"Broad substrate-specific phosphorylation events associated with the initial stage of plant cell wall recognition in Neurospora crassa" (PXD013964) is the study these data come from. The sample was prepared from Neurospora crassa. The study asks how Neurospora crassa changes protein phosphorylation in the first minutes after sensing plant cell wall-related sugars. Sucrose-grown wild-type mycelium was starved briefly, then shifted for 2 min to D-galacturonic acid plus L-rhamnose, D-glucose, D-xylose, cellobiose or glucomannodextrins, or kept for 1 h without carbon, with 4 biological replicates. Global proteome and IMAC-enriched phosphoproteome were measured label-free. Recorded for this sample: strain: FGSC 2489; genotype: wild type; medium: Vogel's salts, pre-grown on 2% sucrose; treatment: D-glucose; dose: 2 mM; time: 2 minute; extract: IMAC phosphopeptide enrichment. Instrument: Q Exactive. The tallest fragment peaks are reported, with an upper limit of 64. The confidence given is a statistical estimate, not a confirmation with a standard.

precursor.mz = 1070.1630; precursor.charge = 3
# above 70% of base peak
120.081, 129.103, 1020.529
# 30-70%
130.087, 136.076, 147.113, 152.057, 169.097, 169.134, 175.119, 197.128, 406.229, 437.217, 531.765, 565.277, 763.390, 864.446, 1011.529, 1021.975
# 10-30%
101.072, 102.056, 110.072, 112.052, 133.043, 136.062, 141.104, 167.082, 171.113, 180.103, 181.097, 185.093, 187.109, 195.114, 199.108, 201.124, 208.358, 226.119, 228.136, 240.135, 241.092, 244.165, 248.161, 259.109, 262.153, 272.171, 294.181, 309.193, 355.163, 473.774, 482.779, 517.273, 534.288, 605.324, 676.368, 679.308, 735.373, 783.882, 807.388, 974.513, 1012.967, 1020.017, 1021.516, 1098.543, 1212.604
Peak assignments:
* 101.072 = immonium Q
* 120.081 = immonium F
* 129.103 = y1-H2O
* 130.087 = y1-NH3
* 147.113 = y1
* 241.092 = b4-H3PO4
* 248.161 = y2
* 406.229 = y4
* 437.217 = b6-H3PO4
* 517.273 = y5-NH3
* 534.288 = y5
* 565.277 = b7-H3PO4
* 605.324 = y6
* 676.368 = y7
* 679.308 = b9-H3PO4
* 763.390 = y8
* 807.388 = b10-H3PO4
* 864.446 = y9
* 974.513 = y19 2+
* 1011.529 = y10
* 1098.543 = y11
* 1212.604 = y12
What it could be:
* GGGS[Phospho]PVQGGQGQGGGPPPLLM[Oxidation]ANSFTSAAQGTTK, 99%
Modifications: phosphorylation on S4 and oxidation on M21; Elemental formula: C131H211N40O50PS; Monoisotopic mass: 3207.4656 Da; Error: +0.5 ppm; Share of listed intensity explained: 40%; Residues the ladder does not order: G1-G15, P16-A22, G31-T32